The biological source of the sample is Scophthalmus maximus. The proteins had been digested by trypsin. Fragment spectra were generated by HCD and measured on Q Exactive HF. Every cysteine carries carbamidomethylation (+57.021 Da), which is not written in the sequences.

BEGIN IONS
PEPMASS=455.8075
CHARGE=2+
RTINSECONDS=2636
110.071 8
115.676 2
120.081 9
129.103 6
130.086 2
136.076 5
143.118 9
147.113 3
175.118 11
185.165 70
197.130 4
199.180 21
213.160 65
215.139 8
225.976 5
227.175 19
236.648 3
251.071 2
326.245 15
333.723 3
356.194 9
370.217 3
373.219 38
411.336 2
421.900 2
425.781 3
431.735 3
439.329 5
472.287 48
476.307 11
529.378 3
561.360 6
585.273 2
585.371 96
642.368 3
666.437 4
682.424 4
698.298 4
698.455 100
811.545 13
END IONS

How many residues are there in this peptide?
Residues: 8.

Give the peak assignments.
175.118 y1; 185.165 a2; 197.130 VP internal; 199.180 LI-CO internal; 213.160 b2; 227.175 LI internal; 236.648 y4²⁺; 326.245 b3; 356.194 y3-NH3; 373.219 y3; 411.336 a4; 439.329 b4; 472.287 y4; 585.371 y5; 698.455 y6; 811.545 y7

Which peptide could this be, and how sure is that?
VLILVPTR (very high, 99%)

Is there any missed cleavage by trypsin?
Missed sites: 0.